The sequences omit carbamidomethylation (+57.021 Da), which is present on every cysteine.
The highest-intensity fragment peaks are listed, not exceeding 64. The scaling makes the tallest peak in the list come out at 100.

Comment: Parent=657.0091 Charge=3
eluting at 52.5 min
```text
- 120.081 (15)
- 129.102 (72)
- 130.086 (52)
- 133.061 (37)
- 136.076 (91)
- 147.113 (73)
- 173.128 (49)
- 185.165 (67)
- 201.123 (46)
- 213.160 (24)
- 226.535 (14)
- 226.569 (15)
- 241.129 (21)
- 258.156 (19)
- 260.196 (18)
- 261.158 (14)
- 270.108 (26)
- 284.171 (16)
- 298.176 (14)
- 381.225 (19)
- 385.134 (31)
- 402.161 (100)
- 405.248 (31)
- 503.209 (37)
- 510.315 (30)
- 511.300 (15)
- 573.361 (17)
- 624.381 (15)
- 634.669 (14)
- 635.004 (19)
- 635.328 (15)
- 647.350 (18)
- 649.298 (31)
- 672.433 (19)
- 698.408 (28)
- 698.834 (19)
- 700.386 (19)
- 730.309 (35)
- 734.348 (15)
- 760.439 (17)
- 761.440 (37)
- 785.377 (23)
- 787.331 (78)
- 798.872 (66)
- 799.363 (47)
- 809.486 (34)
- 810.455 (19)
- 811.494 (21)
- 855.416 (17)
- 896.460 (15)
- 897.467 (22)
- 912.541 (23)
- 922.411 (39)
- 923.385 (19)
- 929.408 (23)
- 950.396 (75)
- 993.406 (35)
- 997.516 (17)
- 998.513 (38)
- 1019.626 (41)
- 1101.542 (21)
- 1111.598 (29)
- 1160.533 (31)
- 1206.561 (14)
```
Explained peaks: 147.113 = y1 +K, 260.196 = y2 +I, 573.361 = y5 +AEI, 672.433 = y6 +V, 809.486 = y7 +H, 405.248 = y7++, 1019.626 = y9 +PL, 510.315 = y9++, 730.309 = b7, 787.331 = b8 +G, 950.396 = b9 +Y, 1160.533 = b11 +PL, 649.298 = b12++ +H, 698.834 = b13++ +V, 734.348 = b14++ +A, 798.872 = b15++ +E, 855.416 = b16++ +I, 129.102 = y1-H2O, 130.086 = y1-NH3, 402.161 = internal-SAEN, 647.350 = internal-PLHVAE, 136.076 = Y immonium
ID: GRSAENDGYPLHVAEIIK
Confidence: secure, 99%
Modifications: none
Elemental formula: C86H137N25O28
Theoretical neutral mass: 1968.0065 Da
Mass error: -0.5 ppm
Matched intensity: 48%
Source protein: 2-oxoacid:ferredoxin oxidoreductase, beta subunit (Ferpe_0350, H9UAE8)
Observed mass: 1968.005 Da
Peptide ends: one end was not made by the enzyme
Stretches of unproven order: G1-D7, P10-L11

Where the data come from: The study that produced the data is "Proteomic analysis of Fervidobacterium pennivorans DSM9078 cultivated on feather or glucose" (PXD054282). Source species: Fervidobacterium pennivorans DSM 9078. Enzyme: trypsin. The peptides were measured on Orbitrap Exploris 480.